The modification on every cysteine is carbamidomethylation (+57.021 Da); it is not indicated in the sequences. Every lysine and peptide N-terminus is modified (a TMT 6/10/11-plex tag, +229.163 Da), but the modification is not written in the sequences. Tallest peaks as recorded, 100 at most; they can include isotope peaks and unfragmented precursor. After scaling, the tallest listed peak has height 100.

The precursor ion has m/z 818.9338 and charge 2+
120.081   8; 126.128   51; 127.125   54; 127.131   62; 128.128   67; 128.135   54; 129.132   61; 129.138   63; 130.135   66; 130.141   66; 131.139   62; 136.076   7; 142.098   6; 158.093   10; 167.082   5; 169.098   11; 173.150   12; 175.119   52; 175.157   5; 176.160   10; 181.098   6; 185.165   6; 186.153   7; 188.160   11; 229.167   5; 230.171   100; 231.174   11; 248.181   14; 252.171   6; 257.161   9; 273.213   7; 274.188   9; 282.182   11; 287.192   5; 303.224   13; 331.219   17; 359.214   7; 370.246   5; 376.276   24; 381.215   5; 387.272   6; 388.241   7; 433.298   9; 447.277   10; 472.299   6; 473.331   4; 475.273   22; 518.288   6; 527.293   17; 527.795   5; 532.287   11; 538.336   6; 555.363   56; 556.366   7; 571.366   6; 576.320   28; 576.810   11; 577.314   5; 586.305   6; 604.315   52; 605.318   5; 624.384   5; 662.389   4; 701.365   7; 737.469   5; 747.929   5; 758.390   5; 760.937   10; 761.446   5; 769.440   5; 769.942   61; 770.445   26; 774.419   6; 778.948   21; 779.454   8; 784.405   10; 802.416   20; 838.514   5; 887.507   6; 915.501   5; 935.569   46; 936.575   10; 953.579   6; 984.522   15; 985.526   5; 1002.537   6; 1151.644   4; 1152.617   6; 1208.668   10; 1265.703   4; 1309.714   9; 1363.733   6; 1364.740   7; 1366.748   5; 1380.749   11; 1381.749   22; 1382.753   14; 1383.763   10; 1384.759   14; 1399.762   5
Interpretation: TGSEPTLS(ph)PALVR
Confidence in the match: almost certain, 99%
Modifications: phosphorylation on S8
Calculated mass: 1635.8436 Da
Precursor error: +5.8 ppm
Bond coverage: 11 of 12
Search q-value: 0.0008
Species: Mus musculus
Assignments:
mz,ion
230.171,intact tag
128.128,reporter ion
130.135,reporter ion
130.141,reporter ion
129.138,reporter ion
127.131,reporter ion
131.139,reporter ion
129.132,reporter ion
769.942,precursor-H3PO4^2
555.363,y(5)
128.135,reporter ion
127.125,reporter ion
604.315,b(4)
175.119,y(1)
126.128,reporter ion
935.569,y(9)-H3PO4
576.320,y(11)-H3PO4^2
770.445,precursor-H3PO4^2 M+1
475.273,b(3)
802.416,b(6)
331.219,b(1)
984.522,b(8)-H3PO4
303.224,a(1)
169.098,PA internal
282.182,PAL internal
231.174,intact tag M+1
1208.668,y(12)-H3PO4
158.093,y(1)-NH3
784.405,b(6)-H2O
447.277,a(3)
936.575,y(9)-H3PO4 M+1
274.188,y(2)
257.161,y(2)-NH3
388.241,b(2)
556.366,y(5) M+1
701.365,b(5)
538.336,y(5)-NH3
887.507,a(7)
1152.617,b(10)-H3PO4
586.305,b(4)-H2O
774.419,a(6)
387.272,y(3)
370.246,y(3)-NH3
605.318,b(4) M+1
915.501,b(7)
985.526,b(8)-H3PO4 M+1
737.469,y(7)-H3PO4
624.384,y(6)-H3PO4
838.514,y(8)-H3PO4
1151.644,y(11)-H3PO4
1265.703,b(11)-H3PO4

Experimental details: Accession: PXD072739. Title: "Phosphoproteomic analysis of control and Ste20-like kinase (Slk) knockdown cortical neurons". Biological source: Mus musculus. Recorded for this sample: material: cultured cortical neurons; time: 14-15 days in vitro; medium: Basal Medium Eagle with B-27, FBS, glucose, L-glutamine; extract: phosphopeptide enrichment; mixed conditions: control vector (channels 126-128C) and Slk knockdown shRNA (channels 129N-131). Proteins were digested with trypsin. Fragmentation was carried out by HCD, with Q Exactive as the instrument.